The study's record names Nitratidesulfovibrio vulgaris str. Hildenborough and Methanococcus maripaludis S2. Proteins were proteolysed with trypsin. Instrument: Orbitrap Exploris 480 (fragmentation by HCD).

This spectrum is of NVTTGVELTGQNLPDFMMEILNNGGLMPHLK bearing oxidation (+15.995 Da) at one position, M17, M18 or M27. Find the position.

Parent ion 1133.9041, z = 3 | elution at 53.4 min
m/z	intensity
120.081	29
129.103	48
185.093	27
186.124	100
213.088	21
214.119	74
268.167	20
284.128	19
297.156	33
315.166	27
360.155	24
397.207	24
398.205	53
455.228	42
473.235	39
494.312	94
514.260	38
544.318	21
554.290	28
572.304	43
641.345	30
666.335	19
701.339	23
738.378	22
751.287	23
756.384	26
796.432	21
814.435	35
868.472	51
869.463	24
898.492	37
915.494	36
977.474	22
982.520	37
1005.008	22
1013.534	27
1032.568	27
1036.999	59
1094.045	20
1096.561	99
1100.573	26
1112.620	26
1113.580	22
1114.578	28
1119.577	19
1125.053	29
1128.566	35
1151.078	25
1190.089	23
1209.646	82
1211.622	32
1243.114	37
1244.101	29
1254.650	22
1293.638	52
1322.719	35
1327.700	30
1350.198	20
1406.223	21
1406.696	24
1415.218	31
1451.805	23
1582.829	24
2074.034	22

Placement on M27 fits y8 at 868.472, y10 at 1096.561 and y11 at 1209.646; placement on M18 does not. The fragment evidence, y8 at 868.472, y10 at 1096.561 and y11 at 1209.646, agrees with M27 but not with M17. The modification sits at M27, so the peptide is NVTTGVELTGQNLPDFMMEILNNGGLM[+15.9949]PHLK.

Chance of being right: 99%
Assignments: 494.312 -> y4; 641.345 -> y5; 868.472 -> y8; 982.520 -> y9; 1096.561 -> y10; 1209.646 -> y11; 1322.719 -> y12; 1582.829 -> y14; 1036.999 -> y18++; 1243.114 -> y22++; 1293.638 -> y23++; 1350.198 -> y24++; 214.119 -> b2; 315.166 -> b3; 473.235 -> b5; 572.304 -> b6; 701.339 -> b7; 814.435 -> b8; 915.494 -> b9; 1100.573 -> b11; 1327.700 -> b13; 129.103 -> y1-H2O; 1032.568 -> y10-CH4SO; 1005.008 -> y18-CH4SO++; 297.156 -> b3-H2O; 398.205 -> b4-H2O; 455.228 -> b5-H2O; 554.290 -> b6-H2O; 796.432 -> b8-H2O; 186.124 -> a2; 185.093 -> int(PD-CO); 213.088 -> int(PD); 360.155 -> int(PDF); 751.287 -> int(PDFMME); 120.081 -> imm. F